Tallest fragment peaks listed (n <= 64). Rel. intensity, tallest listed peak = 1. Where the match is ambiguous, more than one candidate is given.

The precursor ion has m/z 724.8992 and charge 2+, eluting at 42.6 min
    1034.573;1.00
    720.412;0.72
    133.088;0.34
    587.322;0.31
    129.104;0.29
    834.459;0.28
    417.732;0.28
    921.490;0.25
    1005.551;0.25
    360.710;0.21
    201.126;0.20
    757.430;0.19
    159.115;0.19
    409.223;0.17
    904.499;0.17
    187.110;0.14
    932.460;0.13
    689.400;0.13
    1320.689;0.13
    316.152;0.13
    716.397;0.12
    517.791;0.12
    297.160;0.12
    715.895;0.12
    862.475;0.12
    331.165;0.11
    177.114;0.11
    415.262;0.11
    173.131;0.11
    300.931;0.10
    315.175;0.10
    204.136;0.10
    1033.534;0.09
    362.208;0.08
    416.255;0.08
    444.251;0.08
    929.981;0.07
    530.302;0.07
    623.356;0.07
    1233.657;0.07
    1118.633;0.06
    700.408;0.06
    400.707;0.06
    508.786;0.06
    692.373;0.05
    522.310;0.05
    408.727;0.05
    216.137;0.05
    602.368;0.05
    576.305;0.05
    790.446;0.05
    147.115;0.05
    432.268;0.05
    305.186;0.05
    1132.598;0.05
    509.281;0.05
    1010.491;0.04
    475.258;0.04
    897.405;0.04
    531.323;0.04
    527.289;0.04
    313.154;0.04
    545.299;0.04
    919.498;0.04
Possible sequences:
* KSDITFGIGPAGTGK | almost certain
Molecular formula: C64H105N17O21 | Mass error: +11.6 ppm | Bond coverage: 13 of 14 | Order taken from the database: P10-A11
Peaks accounted for:
    1034.573;1.00 [?]
    720.412;0.72 [?]
    133.088;0.34 [?]
    587.322;0.31 [y7]
    129.104;0.29 [y1-H2O]
    834.459;0.28 [?]
    417.732;0.28 [?]
    921.490;0.25 [?]
    1005.551;0.25 [y11]
    360.710;0.21 [?]
    201.126;0.20 [?]
    757.430;0.19 [y9]
    159.115;0.19 [?]
    409.223;0.17 [?]
    904.499;0.17 [y10]
    187.110;0.14 [y2-NH3]
    932.460;0.13 [?]
    689.400;0.13 [?]
    1320.689;0.13 [y14]
    316.152;0.13 [SDI internal]
    716.397;0.12 [p-H2O++ isotope]
    517.791;0.12 [?]
    297.160;0.12 [?]
    715.895;0.12 [p-H2O++]
    862.475;0.12 [b8]
    331.165;0.11 [b3]
    177.114;0.11 [?]
    415.262;0.11 [?]
    173.131;0.11 [?]
    300.931;0.10 [?]
    315.175;0.10 [?]
    204.136;0.10 [y2]
    1033.534;0.09 [?]
    362.208;0.08 [y4]
    416.255;0.08 [a4]
    444.251;0.08 [b4]
    929.981;0.07 [?]
    530.302;0.07 [y6]
    623.356;0.07 [?]
    1233.657;0.07 [y13]
    1118.633;0.06 [y12]
    700.408;0.06 [y8]
    400.707;0.06 [?]
    508.786;0.06 [?]
    692.373;0.05 [b6]
    522.310;0.05 [?]
    408.727;0.05 [?]
    216.137;0.05 [b2]
    602.368;0.05 [?]
    576.305;0.05 [?]
    790.446;0.05 [?]
    147.115;0.05 [y1]
    432.268;0.05 [?]
    305.186;0.05 [y3]
    1132.598;0.05 [?]
    509.281;0.05 [?]
    1010.491;0.04 [?]
    475.258;0.04 [?]
    897.405;0.04 [?]
    531.323;0.04 [?]
    527.289;0.04 [b5-H2O]
    313.154;0.04 [b3-H2O]
    545.299;0.04 [b5]
    919.498;0.04 [b9]

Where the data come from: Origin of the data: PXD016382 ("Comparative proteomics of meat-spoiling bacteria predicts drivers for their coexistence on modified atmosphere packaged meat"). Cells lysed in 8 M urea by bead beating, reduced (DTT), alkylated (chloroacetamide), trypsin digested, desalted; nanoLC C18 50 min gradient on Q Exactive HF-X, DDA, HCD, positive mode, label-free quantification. Conditions of this sample: material: bacterial cells; medium: meat simulation medium; time: exponential growth phase. Proteins were proteolysed with trypsin. Recorded with HCD fragmentation (instrument: Q Exactive HF-X).